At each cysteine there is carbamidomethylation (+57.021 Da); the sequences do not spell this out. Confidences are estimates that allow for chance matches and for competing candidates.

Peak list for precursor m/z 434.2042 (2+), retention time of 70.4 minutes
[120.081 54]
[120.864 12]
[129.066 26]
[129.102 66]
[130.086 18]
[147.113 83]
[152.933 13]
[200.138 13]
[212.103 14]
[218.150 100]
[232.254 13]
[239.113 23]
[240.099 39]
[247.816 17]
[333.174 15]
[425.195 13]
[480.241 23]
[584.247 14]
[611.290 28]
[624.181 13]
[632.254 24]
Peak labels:
imm. F	120.081
y1-18	129.102
y1-17	130.086
y1	147.113
y2-18	200.138
y2	218.150
b2-18	239.113
b2-17	240.099
y3	333.174
p-18(2+)	425.195
y4	480.241
y5	611.290
b5-18	632.254
Interpretation: QQMFDAK
Probability correct: 99%
Mods: none | Formula: C37H58N10O12S | Mass error: -2.1 ppm | Intensity explained: 80% | Backbone bonds with an ion: 5 of 6 | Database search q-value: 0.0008 | Neutral mass: 866.394 Da | Peptide ends: one end was not made by the enzyme

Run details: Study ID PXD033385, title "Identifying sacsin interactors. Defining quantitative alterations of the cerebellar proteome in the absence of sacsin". Organisms in this study: Homo sapiens and Mus musculus. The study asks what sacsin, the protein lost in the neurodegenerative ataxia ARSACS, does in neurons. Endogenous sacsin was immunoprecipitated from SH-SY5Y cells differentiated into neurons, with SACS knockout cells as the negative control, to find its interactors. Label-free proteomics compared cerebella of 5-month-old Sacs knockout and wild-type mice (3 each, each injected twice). The sample: strain: C57BL/6; material: cerebellum; genotype: Sacs knockout; extract: whole tissue lysate (8 M urea); method: Orbitrap Exploris 480. Digest: trypsin. Acquired with HCD fragmentation.